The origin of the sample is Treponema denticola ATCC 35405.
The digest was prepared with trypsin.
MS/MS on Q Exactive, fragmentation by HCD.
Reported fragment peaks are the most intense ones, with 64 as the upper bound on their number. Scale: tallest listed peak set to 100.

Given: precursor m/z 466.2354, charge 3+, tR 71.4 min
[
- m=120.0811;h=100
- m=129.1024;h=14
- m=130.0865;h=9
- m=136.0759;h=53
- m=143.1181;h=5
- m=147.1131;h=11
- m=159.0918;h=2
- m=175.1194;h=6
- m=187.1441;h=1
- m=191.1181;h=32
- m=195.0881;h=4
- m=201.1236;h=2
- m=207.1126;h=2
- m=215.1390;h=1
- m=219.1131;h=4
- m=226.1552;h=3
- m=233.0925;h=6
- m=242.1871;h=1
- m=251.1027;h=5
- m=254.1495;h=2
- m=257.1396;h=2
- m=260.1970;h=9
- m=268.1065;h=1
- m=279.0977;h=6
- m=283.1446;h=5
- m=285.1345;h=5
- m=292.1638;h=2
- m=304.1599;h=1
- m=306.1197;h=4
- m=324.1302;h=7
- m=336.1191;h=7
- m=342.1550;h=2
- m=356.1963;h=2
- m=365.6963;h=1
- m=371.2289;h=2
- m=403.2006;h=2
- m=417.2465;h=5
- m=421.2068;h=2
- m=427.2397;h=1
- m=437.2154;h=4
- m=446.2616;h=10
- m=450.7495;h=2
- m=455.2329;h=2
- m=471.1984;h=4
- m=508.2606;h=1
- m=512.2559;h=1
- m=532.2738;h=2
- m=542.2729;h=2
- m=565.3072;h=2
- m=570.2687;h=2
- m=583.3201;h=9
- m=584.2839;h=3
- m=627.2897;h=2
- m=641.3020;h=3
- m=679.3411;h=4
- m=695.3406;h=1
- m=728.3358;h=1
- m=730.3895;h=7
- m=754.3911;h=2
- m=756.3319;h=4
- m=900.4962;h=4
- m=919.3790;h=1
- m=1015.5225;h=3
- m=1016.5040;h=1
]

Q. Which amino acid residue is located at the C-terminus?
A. The residue is lysine (K).

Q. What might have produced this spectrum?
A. AFYDGLFHGELK, 99%

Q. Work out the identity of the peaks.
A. 147.1131 is y1, 260.1970 is y2, 446.2616 is y4, 583.3201 is y5, 292.1638 is y5^2, 730.3895 is y6, 365.6963 is y6^2, 900.4962 is y8, 450.7495 is y8^2, 1015.5225 is y9, 508.2606 is y9^2, 219.1131 is b2, 129.1024 is y1-H2O, 130.0865 is y1-NH3, 242.1871 is y2-H2O, 371.2289 is y3-H2O, 565.3072 is y5-H2O, 191.1181 is a2, 195.0881 is int(HG), 251.1027 is int(YD-CO), 257.1396 is int(FH-CO), 279.0977 is int(YD), 285.1345 is int(FH), 306.1197 is int(HGE-H2O), 324.1302 is int(HGE), 336.1191 is int(YDG), 342.1550 is int(FHG), 437.2154 is int(HGEL), 471.1984 is int(FHGE), 120.0811 is Imm-F, 136.0759 is Imm-Y

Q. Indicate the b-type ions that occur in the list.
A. b2.

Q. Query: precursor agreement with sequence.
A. The computed m/z is 466.2347; the error is therefore +1.5 ppm.

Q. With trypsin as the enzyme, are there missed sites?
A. It has none.

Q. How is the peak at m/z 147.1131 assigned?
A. The peak at m/z 147.1131 is y1: the last residue (K), charge 1+.